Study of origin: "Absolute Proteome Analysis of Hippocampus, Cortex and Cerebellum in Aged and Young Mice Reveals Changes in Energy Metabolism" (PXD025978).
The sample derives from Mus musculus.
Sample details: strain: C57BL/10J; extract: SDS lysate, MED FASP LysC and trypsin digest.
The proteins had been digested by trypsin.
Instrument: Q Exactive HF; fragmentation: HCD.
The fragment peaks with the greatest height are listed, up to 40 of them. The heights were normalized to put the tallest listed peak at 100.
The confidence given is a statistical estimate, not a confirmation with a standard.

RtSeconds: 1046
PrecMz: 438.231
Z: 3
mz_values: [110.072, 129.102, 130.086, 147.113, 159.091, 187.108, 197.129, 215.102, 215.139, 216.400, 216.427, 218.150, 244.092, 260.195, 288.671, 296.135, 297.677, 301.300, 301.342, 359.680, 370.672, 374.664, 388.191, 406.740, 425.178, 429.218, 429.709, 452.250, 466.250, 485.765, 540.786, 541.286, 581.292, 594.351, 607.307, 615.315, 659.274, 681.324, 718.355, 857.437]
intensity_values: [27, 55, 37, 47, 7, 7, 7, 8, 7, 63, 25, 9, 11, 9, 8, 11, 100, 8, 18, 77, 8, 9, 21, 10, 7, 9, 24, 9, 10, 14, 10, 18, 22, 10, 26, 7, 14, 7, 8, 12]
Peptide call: VDQICHRNSIK (prob. 99%)
Mods: none
Chemical formula: C54H93N19O17S
Explained intensity: 33%
Cleavages seen: 6 of 10
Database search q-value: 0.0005
Order not fixed by the main ion series: C5-S9
Ion assignments: 110.072 = immonium H, 129.102 = y1-H2O+, 130.086 = y1-NH3+, 147.113 = y1+, 187.108 = a2+, 215.102 = b2+, 260.195 = y2+, 429.218 = y7++, 485.765 = y8++, 540.786 = y9-H2O++, 607.307 = y10++, 857.437 = y7+